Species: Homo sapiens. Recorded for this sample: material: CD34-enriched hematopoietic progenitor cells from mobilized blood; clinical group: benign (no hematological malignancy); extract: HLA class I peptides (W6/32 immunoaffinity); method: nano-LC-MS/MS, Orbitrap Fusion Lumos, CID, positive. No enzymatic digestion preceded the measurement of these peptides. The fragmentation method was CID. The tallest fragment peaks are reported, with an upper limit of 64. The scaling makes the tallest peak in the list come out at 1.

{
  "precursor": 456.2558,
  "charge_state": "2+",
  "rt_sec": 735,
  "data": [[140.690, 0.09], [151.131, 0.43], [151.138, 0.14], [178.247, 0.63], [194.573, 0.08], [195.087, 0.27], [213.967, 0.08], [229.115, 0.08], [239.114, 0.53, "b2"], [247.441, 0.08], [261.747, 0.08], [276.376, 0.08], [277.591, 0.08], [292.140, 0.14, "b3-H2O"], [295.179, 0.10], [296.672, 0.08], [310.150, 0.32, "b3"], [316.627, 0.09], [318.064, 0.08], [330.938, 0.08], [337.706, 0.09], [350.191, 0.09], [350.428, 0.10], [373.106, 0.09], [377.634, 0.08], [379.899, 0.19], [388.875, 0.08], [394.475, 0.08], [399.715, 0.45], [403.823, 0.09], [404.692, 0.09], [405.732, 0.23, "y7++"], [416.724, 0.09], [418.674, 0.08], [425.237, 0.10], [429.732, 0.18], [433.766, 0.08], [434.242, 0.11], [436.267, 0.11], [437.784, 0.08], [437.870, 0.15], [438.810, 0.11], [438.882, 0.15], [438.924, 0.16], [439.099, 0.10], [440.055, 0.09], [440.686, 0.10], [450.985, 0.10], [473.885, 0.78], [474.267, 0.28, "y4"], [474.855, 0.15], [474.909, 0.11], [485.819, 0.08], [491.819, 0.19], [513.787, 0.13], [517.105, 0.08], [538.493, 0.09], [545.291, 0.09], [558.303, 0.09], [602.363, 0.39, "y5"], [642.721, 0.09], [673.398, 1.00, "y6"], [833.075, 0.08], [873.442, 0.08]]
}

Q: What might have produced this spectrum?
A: THAKGERL
Match confidence: very strong

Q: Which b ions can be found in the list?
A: b2 and b3.

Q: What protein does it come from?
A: Kinesin-like protein KIF18B (KIF18B, Q86Y91), residues 264 to 271.

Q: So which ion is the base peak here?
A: For m/z 673.398, the assignment is y6: the last 6 residues (AKGERL), charge 1+.

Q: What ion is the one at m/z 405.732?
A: m/z 405.732 is assigned as y7++, that is, the last 7 residues (HAKGERL), charge 2+.